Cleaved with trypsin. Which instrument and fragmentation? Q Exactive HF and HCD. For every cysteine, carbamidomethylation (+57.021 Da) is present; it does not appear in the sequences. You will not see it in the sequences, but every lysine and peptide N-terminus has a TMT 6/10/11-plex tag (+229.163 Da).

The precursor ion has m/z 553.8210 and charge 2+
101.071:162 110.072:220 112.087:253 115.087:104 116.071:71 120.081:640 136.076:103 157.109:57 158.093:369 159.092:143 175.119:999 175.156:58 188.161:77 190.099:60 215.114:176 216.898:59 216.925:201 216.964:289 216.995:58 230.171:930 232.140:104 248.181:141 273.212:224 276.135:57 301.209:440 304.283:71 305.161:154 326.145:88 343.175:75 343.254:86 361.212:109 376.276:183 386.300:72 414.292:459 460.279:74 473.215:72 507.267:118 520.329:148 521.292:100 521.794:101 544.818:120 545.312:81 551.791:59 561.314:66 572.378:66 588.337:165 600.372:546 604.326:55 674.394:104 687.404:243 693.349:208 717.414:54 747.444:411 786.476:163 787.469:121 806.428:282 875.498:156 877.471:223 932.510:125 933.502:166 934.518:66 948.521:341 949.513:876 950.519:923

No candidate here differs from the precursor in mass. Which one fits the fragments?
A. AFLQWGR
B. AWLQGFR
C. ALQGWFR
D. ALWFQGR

The peptide is ALWFQGR (D).

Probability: 0.99
Annotated peaks: y1 = 175.119, y2 = 232.140, y4 = 507.267, y5 = 693.349, y6 = 806.428, b1 = 301.209, b2 = 414.292, b3 = 600.372, b4 = 747.444, b5 = 875.498, y1-H2O = 157.109, y1-NH3 = 158.093, y2-NH3 = 215.114, y3-NH3 = 343.175, a1 = 273.212, a2 = 386.300, a3 = 572.378, prec-H2O²⁺ = 544.818, prec-NH3²⁺ = 545.312, internal-FQ = 276.135, Imm-Q = 101.071, Imm-R-NH3 = 112.087, Imm-F = 120.081, Imm-W = 159.092, cleaved tag = 230.171